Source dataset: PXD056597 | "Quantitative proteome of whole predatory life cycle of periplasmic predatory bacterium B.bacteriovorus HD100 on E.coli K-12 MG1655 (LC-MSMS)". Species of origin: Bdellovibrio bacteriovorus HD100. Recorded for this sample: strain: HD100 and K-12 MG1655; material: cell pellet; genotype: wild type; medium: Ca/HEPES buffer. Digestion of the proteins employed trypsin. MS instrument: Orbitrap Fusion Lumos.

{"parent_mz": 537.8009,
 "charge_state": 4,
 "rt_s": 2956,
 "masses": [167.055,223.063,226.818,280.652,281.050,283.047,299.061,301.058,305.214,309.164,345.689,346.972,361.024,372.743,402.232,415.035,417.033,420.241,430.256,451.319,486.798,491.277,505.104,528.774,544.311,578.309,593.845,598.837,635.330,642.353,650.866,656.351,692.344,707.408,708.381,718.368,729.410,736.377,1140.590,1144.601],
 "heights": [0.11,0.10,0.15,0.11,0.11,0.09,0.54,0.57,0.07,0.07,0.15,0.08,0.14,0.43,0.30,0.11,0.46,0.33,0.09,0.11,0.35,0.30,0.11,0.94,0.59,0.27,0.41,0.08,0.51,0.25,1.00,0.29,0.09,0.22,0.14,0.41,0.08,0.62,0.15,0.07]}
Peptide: (+304.21)-DLTVFIGDSYPANK(+304.21)
Probability: 90%
PTMs: a TMTpro tag on the N-terminus and a TMTpro tag on K14; Elemental formula: C86[13C]14H156N18[15N]4O29; Calculated monoisotopic mass: 2147.1760 Da; Intensity explained: 8%; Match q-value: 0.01; Species: Bdellovibrio bacteriovorus; Residues the ladder does not order: L2-V4, F5-I6, G7-N13
Ion assignments: tag ion 305.21; b1 420.24; y1 451.32; y8^2 578.31; y10^2 708.38